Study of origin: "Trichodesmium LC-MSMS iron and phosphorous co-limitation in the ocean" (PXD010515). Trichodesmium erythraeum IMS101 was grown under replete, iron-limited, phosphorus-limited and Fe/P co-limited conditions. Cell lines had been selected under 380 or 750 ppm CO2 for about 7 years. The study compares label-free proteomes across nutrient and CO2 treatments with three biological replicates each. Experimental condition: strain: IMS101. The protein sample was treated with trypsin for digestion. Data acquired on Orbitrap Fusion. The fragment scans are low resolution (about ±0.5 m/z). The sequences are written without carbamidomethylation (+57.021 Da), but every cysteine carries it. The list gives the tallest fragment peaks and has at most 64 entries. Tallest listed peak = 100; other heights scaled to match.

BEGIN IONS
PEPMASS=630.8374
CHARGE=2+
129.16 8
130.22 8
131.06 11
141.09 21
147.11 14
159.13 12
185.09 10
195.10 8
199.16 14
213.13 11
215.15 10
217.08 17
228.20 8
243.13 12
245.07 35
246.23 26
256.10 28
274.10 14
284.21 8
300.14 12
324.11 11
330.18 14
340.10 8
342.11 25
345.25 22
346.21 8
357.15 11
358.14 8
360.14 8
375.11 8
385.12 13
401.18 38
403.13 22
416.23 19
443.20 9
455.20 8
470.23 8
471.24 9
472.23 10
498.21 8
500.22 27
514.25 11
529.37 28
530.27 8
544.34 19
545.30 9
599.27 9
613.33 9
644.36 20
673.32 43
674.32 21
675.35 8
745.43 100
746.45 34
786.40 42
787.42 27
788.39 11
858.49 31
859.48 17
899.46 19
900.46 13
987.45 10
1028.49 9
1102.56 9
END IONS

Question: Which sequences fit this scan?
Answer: GTDEITDLAVVK (prob. 0.99)

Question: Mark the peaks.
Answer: {"y1-H2O+": 129.16, "y1-NH3+": 130.22, "a2+": 131.06, "b2-H2O+": 141.09, "y1+": 147.11, "b2+": 159.13, "y2-H2O+": 228.20, "b3-H2O+": 256.10, "b3+": 274.10, "y3+": 345.25, "a4+": 375.11, "b4-H2O+": 385.12, "b4+": 403.13, "y4+": 416.23, "b5-H2O+": 498.21, "y5+": 529.37, "y5+ 13C": 530.27, "b6-H2O+": 599.27, "y6+": 644.36, "y7+": 745.43, "y7+ 13C": 746.45, "y8+": 858.49, "y8+ 13C": 859.48, "y9+ or a10+": 987.45, "y10+": 1102.56}